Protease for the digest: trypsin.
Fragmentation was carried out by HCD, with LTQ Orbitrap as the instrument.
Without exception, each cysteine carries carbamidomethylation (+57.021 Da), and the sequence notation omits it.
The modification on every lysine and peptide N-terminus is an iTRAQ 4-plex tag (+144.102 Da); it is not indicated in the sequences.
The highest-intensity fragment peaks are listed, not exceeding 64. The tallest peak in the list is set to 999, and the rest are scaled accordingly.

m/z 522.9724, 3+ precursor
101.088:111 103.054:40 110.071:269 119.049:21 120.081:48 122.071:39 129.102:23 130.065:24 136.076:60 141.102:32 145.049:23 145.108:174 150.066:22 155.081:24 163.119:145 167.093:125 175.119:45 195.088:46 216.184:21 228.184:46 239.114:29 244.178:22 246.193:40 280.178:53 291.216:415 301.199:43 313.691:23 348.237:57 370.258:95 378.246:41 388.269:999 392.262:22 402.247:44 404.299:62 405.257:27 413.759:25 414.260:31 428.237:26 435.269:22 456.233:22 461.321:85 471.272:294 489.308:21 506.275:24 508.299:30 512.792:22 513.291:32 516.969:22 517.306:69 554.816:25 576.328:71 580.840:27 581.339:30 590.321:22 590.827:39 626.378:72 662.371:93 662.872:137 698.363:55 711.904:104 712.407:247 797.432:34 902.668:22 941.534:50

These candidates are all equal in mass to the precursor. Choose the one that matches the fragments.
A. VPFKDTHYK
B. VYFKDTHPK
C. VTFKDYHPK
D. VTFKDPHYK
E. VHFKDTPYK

VYFKDTHPK, listed as B.

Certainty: secure, 99%
Annotation:
291.22,y(1)
388.27,y(2)
626.38,y(4)
313.69,y(4)²⁺
580.84,y(7)²⁺
662.37,y(8)²⁺
244.18,b(1)
413.76,b(4)²⁺
941.53,b(5)
471.27,b(5)²⁺
590.32,b(7)²⁺
370.26,y(2)-H2O
508.30,y(3)-NH3
512.79,b(6)-H2O²⁺
216.18,a(1)
516.97,precursor-H2O³⁺
239.11,internal-TH
698.36,internal-YFKD
110.07,immonium H
120.08,immonium F
136.08,immonium Y
145.11,tag ion
581.34,y(7)²⁺ iso1
662.87,y(8)²⁺ iso1